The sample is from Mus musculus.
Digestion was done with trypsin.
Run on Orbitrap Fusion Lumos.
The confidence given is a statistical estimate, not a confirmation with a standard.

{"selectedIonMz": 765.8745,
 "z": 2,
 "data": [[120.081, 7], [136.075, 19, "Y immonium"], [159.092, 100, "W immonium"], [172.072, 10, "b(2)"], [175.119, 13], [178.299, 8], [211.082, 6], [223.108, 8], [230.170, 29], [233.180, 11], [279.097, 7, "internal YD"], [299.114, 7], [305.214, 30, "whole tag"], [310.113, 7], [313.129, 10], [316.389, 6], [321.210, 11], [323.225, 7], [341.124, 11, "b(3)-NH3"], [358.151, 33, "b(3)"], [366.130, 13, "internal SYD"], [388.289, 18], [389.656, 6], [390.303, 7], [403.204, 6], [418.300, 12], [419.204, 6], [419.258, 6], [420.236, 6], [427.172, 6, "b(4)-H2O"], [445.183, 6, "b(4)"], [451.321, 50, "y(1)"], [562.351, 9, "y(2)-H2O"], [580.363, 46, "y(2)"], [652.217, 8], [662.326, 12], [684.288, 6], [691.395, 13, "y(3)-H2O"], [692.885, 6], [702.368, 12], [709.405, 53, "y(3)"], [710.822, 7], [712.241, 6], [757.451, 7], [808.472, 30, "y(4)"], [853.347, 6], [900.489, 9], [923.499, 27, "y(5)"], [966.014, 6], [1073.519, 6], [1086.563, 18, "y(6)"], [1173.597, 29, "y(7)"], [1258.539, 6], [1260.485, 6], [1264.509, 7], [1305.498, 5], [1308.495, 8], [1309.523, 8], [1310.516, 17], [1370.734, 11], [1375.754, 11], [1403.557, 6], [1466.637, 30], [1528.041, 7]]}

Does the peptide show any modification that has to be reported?
Yes. Mods: a TMTpro tag on K10.

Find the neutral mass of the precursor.
Multiplying (m/z − 1.00728) by 2 gives a neutral mass of 1529.734 Da.

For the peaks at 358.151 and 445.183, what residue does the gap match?
Delta = 87.032; match: serine (S) (residue mass 87.032).

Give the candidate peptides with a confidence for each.
NGWSYDVEEK(tmtpro)
How sure: 0.99

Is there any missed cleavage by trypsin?
Zero missed sites.

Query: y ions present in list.
y1, y2, y3, y4, y5, y6 and y7.

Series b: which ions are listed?
b2, b3 and b4.

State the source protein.
NADH dehydrogenase [ubiquinone] iron-sulfur protein 4, mitochondrial (Ndufs4, Q9CXZ1), residues 141 to 150.